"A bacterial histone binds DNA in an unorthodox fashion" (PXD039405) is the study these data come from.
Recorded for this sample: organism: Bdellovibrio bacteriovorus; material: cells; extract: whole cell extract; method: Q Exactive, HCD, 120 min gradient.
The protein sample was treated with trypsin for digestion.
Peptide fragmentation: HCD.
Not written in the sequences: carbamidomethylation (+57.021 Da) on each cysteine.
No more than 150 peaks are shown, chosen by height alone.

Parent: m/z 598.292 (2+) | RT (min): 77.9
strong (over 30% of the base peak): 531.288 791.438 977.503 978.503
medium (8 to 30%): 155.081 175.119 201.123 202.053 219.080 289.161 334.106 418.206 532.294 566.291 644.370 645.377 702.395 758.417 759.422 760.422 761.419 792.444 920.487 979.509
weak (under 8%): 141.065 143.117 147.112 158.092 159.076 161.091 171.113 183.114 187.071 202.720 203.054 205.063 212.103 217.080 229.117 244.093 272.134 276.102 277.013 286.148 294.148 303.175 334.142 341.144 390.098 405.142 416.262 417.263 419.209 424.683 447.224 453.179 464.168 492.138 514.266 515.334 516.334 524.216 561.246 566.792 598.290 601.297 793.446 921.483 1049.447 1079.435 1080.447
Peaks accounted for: 175.12 (y1); 289.16 (y2); 418.21 (y3); 531.29 (y4); 644.37 (y5); 791.44 (y6); 920.49 (y7); 977.50 (y8); 219.08 (b2); 276.10 (b3); 405.14 (b4); 158.09 (y1-17); 272.13 (y2-17); 514.27 (y4-17); 155.08 (b2-64); 212.10 (b3-64); 341.14 (b4-64); 601.30 (b6-64); 566.29 (precursor-64^2); 598.29 (precursor^2); 159.08 (GE-28 internal); 187.07 (GE internal); 205.06 (M(ox)G internal); 244.09 (EN internal); 334.11 (M(ox)GE internal); 334.14 (GEF internal); 447.22 (GEFI internal); 419.21 (y3+i); 532.29 (y4+i); 566.79 (precursor-64^2+i); 645.38 (y5+i); 792.44 (y6+i); 793.45 (y6+2i); 921.48 (y7+i); 978.50 (y8+i); 979.51 (y8+2i)
Best candidate: AM(ox)GEFIIENR (almost certain, 99%)
Modifications: oxidation on M2
Monoisotopic mass: 1194.5703 Da
Share of listed intensity explained: 75%
Cleavages seen: 8 of 9
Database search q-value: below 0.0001